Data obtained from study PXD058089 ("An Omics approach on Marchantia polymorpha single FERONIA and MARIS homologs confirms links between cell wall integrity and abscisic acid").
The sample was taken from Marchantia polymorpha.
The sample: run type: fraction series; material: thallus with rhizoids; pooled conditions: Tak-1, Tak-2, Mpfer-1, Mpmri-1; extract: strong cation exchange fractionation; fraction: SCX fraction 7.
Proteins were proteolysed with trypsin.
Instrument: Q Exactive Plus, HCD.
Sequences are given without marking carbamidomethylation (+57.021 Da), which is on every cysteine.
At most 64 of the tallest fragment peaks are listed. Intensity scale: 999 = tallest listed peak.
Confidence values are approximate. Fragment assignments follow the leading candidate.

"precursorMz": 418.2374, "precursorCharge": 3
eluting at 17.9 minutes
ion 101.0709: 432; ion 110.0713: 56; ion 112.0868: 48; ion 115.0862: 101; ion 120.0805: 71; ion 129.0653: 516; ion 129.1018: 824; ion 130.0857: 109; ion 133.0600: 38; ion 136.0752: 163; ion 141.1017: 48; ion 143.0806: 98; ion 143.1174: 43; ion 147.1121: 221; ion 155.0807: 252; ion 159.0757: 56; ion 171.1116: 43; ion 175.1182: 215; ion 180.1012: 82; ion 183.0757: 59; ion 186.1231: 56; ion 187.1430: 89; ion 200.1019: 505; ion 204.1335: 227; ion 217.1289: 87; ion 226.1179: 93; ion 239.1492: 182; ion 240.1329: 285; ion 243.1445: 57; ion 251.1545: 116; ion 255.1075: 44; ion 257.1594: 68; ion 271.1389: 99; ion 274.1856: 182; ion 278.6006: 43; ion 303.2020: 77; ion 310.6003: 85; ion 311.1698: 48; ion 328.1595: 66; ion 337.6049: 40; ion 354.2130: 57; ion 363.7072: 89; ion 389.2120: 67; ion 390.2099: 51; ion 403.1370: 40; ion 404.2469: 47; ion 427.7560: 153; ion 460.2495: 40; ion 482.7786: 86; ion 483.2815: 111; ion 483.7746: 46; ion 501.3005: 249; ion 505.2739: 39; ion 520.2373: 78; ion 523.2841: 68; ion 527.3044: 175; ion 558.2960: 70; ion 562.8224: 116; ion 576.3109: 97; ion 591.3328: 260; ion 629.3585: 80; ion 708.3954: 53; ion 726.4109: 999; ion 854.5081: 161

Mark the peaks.
  147.1121 y1 +K
  204.1335 y2 +G
  303.2020 y3 +V
  404.2469 y4 +T
  501.3005 y5 +P
  251.1545 y5++
  629.3585 y7 +GA
  726.4109 y8 +P
  363.7072 y8++
  854.5081 y9 +K
  427.7560 y9++
  527.3044 y11++ +AQ
  562.8224 y12++ +A
  591.3328 y13++ +G
  129.0653 b2 +AG
  200.1019 b3 +A
  271.1389 b4 +A
  129.1018 y1-H2O
  130.0857 y1-NH3
  186.1231 y2-H2O
  708.3954 y8-H2O
  482.7786 y10-H2O++
  101.0709 a2
  243.1445 a4
  115.0862 int. AA-CO
  143.0806 int. AA
  155.0807 int. PG
  226.1179 int. PGA
  257.1594 int. QK
  328.1595 int. GAAQ
  354.2130 int. QKP
  523.2841 int. PGAPTV

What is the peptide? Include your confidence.
AGAAQKPGAPTVGK
Confidence: near certain

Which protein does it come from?
Protein MOR1 (AXG93_4273s1120, A0A176VEP1), residues 1277 to 1290 (not unique: other genes encoding it, 1).